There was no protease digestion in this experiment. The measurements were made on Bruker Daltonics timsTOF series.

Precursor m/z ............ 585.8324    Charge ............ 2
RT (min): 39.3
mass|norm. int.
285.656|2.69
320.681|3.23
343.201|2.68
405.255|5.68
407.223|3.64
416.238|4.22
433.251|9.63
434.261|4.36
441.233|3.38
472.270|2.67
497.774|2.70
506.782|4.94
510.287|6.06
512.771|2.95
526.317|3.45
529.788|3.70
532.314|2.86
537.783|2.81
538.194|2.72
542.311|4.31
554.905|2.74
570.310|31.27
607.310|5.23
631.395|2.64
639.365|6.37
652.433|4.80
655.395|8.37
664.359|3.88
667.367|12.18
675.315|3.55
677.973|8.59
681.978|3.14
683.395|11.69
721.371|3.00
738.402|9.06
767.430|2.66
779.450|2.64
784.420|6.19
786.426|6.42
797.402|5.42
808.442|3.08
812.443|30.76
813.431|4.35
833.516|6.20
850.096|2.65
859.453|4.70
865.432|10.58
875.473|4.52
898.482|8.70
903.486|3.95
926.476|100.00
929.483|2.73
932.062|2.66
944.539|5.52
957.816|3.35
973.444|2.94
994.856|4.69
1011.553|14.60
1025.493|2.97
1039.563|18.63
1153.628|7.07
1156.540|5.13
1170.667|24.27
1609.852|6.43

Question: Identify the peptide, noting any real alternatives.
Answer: RYIHLENLL (99%)

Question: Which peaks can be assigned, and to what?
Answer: b7 = 926.476, b4 = 570.310, b6 = 812.443, precursor = 1170.667, b8 = 1039.563, a8 = 1011.553, b5 = 683.395, b3 = 433.251, y6 = 738.402, a7 = 898.482, a5 = 655.395, a3 = 405.255, b3 iso1 = 434.261, a4 = 542.311, y6-NH3 = 721.371, b4++ = 285.656

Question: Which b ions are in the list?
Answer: b3, b4, b5, b6, b7 and b8.

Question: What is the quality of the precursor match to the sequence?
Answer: The calculated m/z comes out at 585.8351, for an error of -4.6 ppm.